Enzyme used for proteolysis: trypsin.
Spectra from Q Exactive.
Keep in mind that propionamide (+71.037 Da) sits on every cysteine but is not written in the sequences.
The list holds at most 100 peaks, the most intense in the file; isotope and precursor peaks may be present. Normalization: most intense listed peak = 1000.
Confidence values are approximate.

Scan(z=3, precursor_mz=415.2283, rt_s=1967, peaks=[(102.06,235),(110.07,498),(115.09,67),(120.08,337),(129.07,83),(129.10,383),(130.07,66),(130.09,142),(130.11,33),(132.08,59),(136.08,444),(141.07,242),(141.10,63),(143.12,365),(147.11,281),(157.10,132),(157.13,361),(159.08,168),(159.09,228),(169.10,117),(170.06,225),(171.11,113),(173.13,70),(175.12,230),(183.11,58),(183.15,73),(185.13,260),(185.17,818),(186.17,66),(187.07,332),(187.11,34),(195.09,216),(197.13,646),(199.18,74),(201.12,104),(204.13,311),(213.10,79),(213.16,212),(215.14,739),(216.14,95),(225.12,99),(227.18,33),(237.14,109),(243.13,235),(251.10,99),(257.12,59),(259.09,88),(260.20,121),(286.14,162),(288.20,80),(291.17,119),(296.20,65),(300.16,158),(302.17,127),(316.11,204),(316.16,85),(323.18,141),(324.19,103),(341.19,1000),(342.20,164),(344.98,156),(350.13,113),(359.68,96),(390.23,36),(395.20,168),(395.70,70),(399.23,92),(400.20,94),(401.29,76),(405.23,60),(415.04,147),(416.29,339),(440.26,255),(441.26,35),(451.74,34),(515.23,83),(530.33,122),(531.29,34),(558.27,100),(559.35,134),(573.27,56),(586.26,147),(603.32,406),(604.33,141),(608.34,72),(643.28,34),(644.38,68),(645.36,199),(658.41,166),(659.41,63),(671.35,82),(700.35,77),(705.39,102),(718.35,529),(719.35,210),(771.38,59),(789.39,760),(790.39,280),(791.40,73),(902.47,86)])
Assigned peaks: 147.11 is y1, 204.13 is y2, 341.19 is y3, 440.26 is y4, 603.32 is y5, 302.17 is y5++, 718.35 is y6, 359.68 is y6++, 789.39 is y7, 395.20 is y7++, 902.47 is y8, 451.74 is y8++, 243.13 is b2, 129.10 is y1-H2O, 130.09 is y1-NH3, 187.11 is y2-NH3, 323.18 is y3-H2O, 771.38 is y7-H2O, 225.12 is b2-H2O, 324.19 is b3-H2O, 102.06 is a1, 215.14 is a2, 157.13 is IA-CO internal, 159.08 is AD-CO internal, 185.13 is IA internal, 185.17 is LV-CO internal, 187.07 is AD internal, 195.09 is HG internal, 213.16 is LV internal, 237.14 is VH internal, 300.16 is IAD internal, 350.13 is ADY internal, 400.20 is YVH internal, 515.23 is DYVH internal, 110.07 is imm H, 136.08 is imm Y, 130.11 is y1-H2O iso1, 186.17 is LV-CO internal iso1, 216.14 is a2 iso1, 342.20 is y3 iso1, 395.70 is y7++ iso1, 441.26 is y4 iso1, 604.33 is y5 iso1, 719.35 is y6 iso1, 790.39 is y7 iso1, 791.40 is y7 iso2
Best hit: ELVIADYVHGK (0.99)
Theoretical neutral mass: 1242.6608 Da; Explained intensity: 62%; Bonds covered: 9 of 10; Precursor neutral mass: 1242.663 Da; Residues the ladder does not order: E1-L2